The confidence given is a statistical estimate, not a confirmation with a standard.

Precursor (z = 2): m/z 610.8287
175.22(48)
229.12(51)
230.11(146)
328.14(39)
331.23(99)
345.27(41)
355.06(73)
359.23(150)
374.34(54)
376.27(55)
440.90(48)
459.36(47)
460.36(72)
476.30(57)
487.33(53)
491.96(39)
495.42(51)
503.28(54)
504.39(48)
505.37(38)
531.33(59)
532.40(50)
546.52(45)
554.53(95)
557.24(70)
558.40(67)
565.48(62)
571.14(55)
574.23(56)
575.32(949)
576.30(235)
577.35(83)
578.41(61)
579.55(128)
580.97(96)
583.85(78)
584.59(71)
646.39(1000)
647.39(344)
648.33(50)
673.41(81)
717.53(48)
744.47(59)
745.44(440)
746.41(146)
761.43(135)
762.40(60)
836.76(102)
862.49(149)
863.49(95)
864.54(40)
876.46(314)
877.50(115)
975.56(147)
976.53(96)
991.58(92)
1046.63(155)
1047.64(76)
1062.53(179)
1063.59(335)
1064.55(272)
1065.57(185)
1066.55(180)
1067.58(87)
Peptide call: (tmt)-ETDAVMVAR, very high, 99%
Chemical formula: C48[13C]4H90N13[15N]O17S
Cleavages seen: 7 of 8
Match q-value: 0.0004
Observed mass: 1219.643 Da
Stretches of unproven order: A4-V5
Peak assignments: y1 +R at 175.22; y3 +VA at 345.27; y4 +M at 476.30; y6 +AV at 646.39; y7 +D at 761.43; y8 +T at 862.49; b1 +(tmt)-E at 359.23; b2 +T at 460.36; b5 +DAV at 745.44; b6 +M at 876.46; b7 +V at 975.56; b8 +A at 1046.63; y2-NH3 at 229.12; y3-NH3 at 328.14; y4-NH3 at 459.36; y7-NH3 at 744.47; b3-H2O at 557.24; a1 at 331.23; y5 or b3 at 575.32; y6 isotope at 647.39; b5 isotope at 746.41; y7 isotope at 762.40; y8 isotope at 863.49; b6 isotope at 877.50; b7 isotope at 976.53; b8 isotope at 1047.64

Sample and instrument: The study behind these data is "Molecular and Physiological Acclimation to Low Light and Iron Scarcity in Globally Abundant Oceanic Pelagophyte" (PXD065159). In terms of species, the sample is from Pelagomonas calceolata. The sample: strain: CCMP1756; material: cells; medium: Aquil synthetic seawater; mixed conditions: iron replete, deplete and resupply at high and low light, day and night, plus pooled reference; fraction: 9. Proteins were subjected to digestion with trypsin. Which instrument and fragmentation? LTQ Orbitrap Velos and CID. Fragment masses are of low resolution, good to about 0.5 m/z.